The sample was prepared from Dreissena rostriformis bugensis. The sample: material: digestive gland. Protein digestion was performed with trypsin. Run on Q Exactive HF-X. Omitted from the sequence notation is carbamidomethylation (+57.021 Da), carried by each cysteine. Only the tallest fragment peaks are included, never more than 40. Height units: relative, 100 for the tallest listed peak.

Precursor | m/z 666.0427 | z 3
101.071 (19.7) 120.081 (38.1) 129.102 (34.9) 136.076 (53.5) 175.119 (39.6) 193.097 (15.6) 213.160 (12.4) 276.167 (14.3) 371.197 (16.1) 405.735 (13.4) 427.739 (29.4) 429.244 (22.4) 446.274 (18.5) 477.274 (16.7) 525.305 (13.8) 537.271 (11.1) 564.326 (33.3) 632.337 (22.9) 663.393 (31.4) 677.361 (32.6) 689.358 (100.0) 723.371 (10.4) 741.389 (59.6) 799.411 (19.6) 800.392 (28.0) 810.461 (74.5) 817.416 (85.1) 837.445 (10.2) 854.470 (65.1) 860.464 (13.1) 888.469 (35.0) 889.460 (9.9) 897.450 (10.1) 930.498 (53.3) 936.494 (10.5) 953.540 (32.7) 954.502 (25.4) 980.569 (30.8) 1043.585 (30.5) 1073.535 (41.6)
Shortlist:
  NSKIPSGAVIVLQGGEAVTR, 50%
  NSKIPSGAIVVLQGGEAVTR, 25%
  something unlisted, 25%
Two adjacent residues could be the other way round.
Neutral mass: 1995.106 Da
Annotated peaks, taking the likeliest candidate:
Imm-Q	101.071
y(1)	175.119
int(VI)	213.160
y(2)	276.167
b(9)++	427.739
y(4)-NH3	429.244
y(4)	446.274
b(11)-NH3++	525.305
y(6)	632.337
y(7)	689.358
y(8)-H2O	799.411
y(8)-NH3	800.392
y(8)	817.416
b(9)-NH3	837.445
b(9)	854.470
y(9)	930.498